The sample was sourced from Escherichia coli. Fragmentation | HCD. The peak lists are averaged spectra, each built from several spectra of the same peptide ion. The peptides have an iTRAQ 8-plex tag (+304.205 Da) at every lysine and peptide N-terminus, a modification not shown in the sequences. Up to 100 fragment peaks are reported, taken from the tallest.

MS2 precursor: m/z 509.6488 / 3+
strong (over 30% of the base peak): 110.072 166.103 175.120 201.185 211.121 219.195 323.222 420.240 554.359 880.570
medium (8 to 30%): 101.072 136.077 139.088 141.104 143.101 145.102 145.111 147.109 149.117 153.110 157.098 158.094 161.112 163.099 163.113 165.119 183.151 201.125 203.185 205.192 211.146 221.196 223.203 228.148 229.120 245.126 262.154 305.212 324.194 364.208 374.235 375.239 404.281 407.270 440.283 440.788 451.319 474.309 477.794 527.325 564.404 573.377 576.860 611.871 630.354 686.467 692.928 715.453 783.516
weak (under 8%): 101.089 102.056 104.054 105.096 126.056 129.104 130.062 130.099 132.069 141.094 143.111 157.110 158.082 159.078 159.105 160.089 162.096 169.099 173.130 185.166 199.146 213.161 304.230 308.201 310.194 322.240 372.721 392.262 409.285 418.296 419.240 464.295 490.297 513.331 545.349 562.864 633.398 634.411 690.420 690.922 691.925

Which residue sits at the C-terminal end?
It is arginine (R).

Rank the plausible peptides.
* DARPPLVVISR	almost certain, 99%

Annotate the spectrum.
157.110 = y1-H2O | 158.094 = y1-NH3 | 175.120 = y1 | 245.126 = y2-NH3 | 262.154 = y2 | 305.212 = tag ion | 308.201 = int(PPL) | 324.194 = b3 2+ | 364.208 = b4-NH3 2+ | 372.721 = b4 2+ | 375.239 = y3 | 392.262 = y7 2+ | 407.270 = int(PPLV) | 409.285 = int(PLVV) | 420.240 = b1 | 440.788 = y8 2+ | 464.295 = int(RPPL) | 474.309 = y4 | 477.794 = b6 2+ | 527.325 = b7 2+ | 545.349 = y10-H2O 2+ | 554.359 = y10 2+ | 573.377 = y5 | 576.860 = b8 2+ | 630.354 = b3-NH3 | 633.398 = b9 2+ | 686.467 = y6 | 783.516 = y7 | 880.570 = y8

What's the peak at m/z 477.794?
Peak m/z 477.794 -> b6 2+: the first 6 residues (DARPPL), charge 2+.

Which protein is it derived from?
3'(2'),5'-bisphosphate nucleotidase CysQ (cysQ, P22255), residues 146 to 156.

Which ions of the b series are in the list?
b1, b3, b4, b6, b7, b8 and b9.

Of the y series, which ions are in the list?
y1, y2, y3, y4, y5, y6, y7, y8 and y10.